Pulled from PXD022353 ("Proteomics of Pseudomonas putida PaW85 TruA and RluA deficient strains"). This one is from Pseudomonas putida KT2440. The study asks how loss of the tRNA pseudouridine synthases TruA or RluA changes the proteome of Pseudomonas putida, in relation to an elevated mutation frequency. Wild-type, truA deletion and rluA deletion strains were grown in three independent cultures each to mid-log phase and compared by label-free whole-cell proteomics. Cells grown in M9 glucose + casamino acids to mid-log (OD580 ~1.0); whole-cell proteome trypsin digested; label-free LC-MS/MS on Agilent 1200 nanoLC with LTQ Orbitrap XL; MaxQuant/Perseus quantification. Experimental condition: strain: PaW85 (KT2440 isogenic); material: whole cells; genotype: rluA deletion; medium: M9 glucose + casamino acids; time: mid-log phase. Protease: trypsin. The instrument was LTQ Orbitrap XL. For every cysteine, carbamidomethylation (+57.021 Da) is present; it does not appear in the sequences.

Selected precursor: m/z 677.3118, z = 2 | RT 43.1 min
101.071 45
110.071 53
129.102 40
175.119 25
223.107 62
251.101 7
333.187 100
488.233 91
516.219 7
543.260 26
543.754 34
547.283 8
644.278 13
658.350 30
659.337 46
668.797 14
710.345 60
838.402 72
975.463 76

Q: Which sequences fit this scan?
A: SYQHQYVDGTR (confidence 99%)

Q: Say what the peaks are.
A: 333.187 y3, 488.233 y8^2, 975.463 y8, 838.402 y7, 223.107 a2, 710.345 y6, 110.071 imm H, 101.071 imm Q, 543.754 y9-NH3^2, 543.260 y9-H2O^2, 175.119 y1, 668.797 prec-NH3^2, 644.278 b5, 547.283 y5, 251.101 b2, 516.219 b4

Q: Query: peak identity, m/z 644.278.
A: m/z 644.278 is b5: the first 5 residues (SYQHQ), charge 1+.

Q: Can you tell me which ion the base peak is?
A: That peak, m/z 333.187, is y3: the last 3 residues (GTR), charge 1+.

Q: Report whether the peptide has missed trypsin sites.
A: No missed cleavages.

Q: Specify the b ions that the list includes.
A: b2, b4 and b5.